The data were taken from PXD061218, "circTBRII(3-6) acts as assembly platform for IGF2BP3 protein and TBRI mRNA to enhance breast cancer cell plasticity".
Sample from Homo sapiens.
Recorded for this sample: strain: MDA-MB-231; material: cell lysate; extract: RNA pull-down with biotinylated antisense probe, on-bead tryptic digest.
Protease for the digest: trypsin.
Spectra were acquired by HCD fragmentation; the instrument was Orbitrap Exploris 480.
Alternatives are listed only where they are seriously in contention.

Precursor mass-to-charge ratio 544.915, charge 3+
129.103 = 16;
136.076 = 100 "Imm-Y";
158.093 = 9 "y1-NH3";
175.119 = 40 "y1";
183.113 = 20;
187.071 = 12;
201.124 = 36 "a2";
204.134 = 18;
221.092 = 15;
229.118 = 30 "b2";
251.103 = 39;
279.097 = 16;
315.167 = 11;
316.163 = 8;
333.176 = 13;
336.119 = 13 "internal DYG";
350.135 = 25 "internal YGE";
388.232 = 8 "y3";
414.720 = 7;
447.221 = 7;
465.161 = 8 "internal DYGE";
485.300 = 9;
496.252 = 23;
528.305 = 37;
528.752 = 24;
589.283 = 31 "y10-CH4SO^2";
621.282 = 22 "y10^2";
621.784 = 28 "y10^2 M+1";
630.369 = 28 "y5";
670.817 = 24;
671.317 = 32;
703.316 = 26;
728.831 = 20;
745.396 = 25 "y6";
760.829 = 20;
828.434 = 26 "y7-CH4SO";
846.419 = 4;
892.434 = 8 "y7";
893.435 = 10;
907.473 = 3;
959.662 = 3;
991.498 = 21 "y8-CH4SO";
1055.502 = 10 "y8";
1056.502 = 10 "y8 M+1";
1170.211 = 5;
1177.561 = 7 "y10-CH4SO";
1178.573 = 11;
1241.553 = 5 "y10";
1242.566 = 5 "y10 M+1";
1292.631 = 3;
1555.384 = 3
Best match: IDYGEYM[+15.9949]DKNNVR
Probability: 0.99
Other contenders: none
Theoretical neutral mass: 1631.7250 Da
Explained intensity: 53%
Cleavages seen: 8 of 12
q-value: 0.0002
From protein: Single-stranded DNA-binding protein, mitochondrial (SSBP1, Q04837)
Measured neutral mass: 1631.723 Da